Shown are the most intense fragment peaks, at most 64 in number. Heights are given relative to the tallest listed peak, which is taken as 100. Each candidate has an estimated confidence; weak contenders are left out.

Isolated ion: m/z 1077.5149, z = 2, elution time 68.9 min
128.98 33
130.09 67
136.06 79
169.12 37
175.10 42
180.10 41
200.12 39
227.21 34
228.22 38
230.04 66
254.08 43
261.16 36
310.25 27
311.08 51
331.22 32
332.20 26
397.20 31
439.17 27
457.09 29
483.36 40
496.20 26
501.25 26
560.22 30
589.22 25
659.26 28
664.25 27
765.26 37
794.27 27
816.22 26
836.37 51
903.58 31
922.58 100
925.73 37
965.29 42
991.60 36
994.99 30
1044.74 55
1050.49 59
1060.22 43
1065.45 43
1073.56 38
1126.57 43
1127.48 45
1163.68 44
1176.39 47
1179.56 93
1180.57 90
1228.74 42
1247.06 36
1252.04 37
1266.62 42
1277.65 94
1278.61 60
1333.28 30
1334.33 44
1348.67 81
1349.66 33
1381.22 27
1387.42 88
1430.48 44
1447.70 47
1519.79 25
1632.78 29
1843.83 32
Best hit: YM[Oxidation]PNGGAVANITLATSESWR (high, 99%)
Monoisotopic mass: 2153.0212 Da
Mass error: -2.7 ppm
Share of listed intensity explained: 29%
Backbone bonds with an ion: 11 of 19
Neutral mass: 2153.015 Da
Peak assignments:
128.98 33 ?
130.09 67 ?
136.06 79 ?
169.12 37 ?
175.10 42 y1
180.10 41 ?
200.12 39 ?
227.21 34 ?
228.22 38 ?
230.04 66 ?
254.08 43 ?
261.16 36 ?
310.25 27 ?
311.08 51 b2
331.22 32 ?
332.20 26 ?
397.20 31 ?
439.17 27 ?
457.09 29 ?
483.36 40 ?
496.20 26 ?
501.25 26 ?
560.22 30 y4-NH3
589.22 25 ?
659.26 28 ?
664.25 27 y5
765.26 37 y6
794.27 27 ?
816.22 26 ?
836.37 51 y7
903.58 31 ?
922.58 100 y18 2+
925.73 37 ?
965.29 42 ?
991.60 36 ?
994.99 30 ?
1044.74 55 ?
1050.49 59 y9
1060.22 43 ?
1065.45 43 ?
1073.56 38 ?
1126.57 43 ?
1127.48 45 ?
1163.68 44 y10
1176.39 47 ?
1179.56 93 ?
1180.57 90 ?
1228.74 42 ?
1247.06 36 ?
1252.04 37 ?
1266.62 42 ?
1277.65 94 y11
1278.61 60 y11 13C
1333.28 30 ?
1334.33 44 ?
1348.67 81 y12
1349.66 33 y12 13C
1381.22 27 ?
1387.42 88 ?
1430.48 44 ?
1447.70 47 y13
1519.79 25 ?
1632.78 29 y16
1843.83 32 y18

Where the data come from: Protein digestion was performed with trypsin. The fragmentation method was HCD, and the measurements were made on Orbitrap Fusion. Fragment tolerance: 0.5 m/z.